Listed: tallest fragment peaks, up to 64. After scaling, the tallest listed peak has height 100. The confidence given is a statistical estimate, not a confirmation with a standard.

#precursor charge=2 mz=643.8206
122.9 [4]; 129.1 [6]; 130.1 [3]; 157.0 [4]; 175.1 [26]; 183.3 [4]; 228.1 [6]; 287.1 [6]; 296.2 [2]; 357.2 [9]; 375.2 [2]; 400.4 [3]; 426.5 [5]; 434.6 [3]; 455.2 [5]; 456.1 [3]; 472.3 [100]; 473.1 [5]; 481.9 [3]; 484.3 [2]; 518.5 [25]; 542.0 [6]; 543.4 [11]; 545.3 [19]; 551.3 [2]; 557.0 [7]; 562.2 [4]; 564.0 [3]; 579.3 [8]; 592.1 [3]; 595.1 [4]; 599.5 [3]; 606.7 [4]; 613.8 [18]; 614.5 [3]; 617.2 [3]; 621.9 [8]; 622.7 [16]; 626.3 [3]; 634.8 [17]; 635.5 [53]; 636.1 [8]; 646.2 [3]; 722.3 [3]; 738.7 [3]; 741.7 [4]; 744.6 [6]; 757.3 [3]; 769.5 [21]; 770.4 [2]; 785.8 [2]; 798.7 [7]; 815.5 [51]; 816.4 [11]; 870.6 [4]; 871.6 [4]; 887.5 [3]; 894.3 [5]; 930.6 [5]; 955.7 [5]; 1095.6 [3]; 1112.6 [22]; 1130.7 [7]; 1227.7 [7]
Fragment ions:
ion	m/z
y1	175.1
y4	518.5
y6	744.6
y7	815.5
y8	930.6
y10	1130.7
b2	228.1
b3	357.2
b4	472.3
b5	543.4
b7	769.5
b8	870.6
b10	1112.6
y2-NH3	287.1
y3-NH3	400.4
b4-NH3	455.2
b10-NH3	1095.6
a1	129.1
prec-H2O^2+	634.8
b7 isotope	770.4
y7 isotope	816.4
Best match: RAEDAPETIER, confident, 99%
PTMs: none; Molecular formula: C52H87N17O21; Calculated monoisotopic mass: 1285.6262 Da; Precursor error: +0.3 ppm; Bond coverage: 8 of 10; Protein: Guanylate kinase (gmk, A0A1S1P5K1); Observed mass: 1285.627 Da; Stretches of unproven order: P6-E7, I9-E10

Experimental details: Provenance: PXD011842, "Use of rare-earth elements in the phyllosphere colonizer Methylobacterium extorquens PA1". The sample originates from Methylorubrum extorquens PA1. Experimental condition: strain: PA1; material: bacterial cells. The enzyme used for digestion was trypsin. Run on Orbitrap Fusion, fragmented with HCD. Fragments were measured at unit resolution, so match them within 0.5 m/z.